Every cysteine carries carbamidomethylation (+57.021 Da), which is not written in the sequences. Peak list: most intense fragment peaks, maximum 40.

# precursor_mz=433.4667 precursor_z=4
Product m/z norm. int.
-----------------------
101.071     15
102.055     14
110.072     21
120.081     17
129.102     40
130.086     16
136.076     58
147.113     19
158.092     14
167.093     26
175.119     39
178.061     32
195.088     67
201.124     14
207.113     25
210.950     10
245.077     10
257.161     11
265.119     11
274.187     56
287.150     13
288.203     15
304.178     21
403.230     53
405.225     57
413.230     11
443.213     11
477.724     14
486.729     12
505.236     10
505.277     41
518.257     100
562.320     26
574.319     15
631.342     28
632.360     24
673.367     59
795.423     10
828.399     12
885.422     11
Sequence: KHFSQAEGSQLDEVR [very high]
PTMs: none
Molecular formula: C73H115N23O26
Calculated monoisotopic mass: 1729.8384 Da
Error: -0.4 ppm
Protein: E3 ubiquitin-protein transferase MAEA (MAEA, Q7L5Y9)
Residues: 223-237
Identified fragments: [(175.119, "y1 +R"), (274.187, "y2 +V"), (403.230, "y3 +E"), (518.257, "y4 +D"), (631.342, "y5 +L"), (413.230, "b3 +KHF"), (828.399, "b7"), (885.422, "b8 +G"), (443.213, "b8++"), (486.729, "b9++ +S"), (158.092, "y1-NH3"), (257.161, "y2-NH3"), (477.724, "b9-H2O++"), (101.071, "immonium Q"), (102.055, "immonium E"), (110.072, "immonium H"), (120.081, "immonium F")]

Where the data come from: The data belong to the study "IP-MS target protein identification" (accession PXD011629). Recorded for this sample: material: SDS-PAGE gel band of immunoprecipitate; treatment: immunoprecipitation with monoclonal antibody; extract: antibody pull-down, in-gel digest. The protein sample was treated with trypsin for digestion. Fragment ions were generated by HCD.